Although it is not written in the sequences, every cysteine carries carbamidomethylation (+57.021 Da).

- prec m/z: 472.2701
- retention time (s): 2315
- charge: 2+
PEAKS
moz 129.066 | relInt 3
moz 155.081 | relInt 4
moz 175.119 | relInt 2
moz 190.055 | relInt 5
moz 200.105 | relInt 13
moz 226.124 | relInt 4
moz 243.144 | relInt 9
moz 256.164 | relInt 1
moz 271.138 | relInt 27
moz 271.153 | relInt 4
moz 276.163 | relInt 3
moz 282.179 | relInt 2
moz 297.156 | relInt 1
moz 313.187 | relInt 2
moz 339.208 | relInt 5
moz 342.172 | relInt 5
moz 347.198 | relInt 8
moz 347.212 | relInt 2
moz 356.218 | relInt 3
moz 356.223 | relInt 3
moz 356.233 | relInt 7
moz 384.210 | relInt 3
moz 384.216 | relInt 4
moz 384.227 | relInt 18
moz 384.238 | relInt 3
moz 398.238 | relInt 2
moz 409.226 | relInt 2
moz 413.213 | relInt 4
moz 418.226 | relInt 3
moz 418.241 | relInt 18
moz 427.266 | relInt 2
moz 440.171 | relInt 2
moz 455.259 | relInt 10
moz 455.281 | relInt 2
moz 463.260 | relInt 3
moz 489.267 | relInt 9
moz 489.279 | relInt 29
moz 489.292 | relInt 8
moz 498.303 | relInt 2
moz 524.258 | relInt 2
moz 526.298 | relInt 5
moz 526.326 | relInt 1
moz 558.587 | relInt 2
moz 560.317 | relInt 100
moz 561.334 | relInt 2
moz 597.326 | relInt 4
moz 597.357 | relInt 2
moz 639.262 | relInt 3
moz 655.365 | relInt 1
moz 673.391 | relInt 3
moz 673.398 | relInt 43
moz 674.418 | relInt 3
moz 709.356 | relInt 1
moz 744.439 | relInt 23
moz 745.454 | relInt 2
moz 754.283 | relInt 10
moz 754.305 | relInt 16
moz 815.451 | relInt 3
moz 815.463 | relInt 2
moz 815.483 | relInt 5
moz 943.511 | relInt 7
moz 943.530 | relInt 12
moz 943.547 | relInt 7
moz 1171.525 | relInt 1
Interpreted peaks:
- 175.119: y1
- 276.163: y2
- 347.198: y3
- 418.241: y4
- 489.279: y5
- 560.317: y6
- 673.398: y7
- 744.439: y8
- 815.483: y9
- 129.066: b2
- 200.105: b3
- 271.138: b4
- 384.227: b5
- 455.259: b6
- 526.298: b7
- 597.326: b8
- 243.144: a4
- 427.266: a6
- 498.303: a7
- 463.260: prec-18^2+
- 943.530: prec
- 256.164: int AAI
ID: GAAAIAAAATR
How sure: 99%
PTMs: none; Molecular formula: C39H70N14O13; Calculated mass: 942.5247 Da; Bond coverage: 9 of 10; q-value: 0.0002; Source protein: Phosphotransferase (D915_000577, A0A4E0RNQ8); Position in protein: 497-507; Taxon: Fasciola hepatica; Measured neutral mass: 942.526 Da; Residues whose order the peaks leave open: G1-A2

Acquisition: Material from Fasciola hepatica was analysed. Conditions of this sample: material: extracellular vesicles from excretory-secretory products; time: adult stage, 5 h culture; extract: gravity flow dialysis isolation. Digestion was done with trypsin.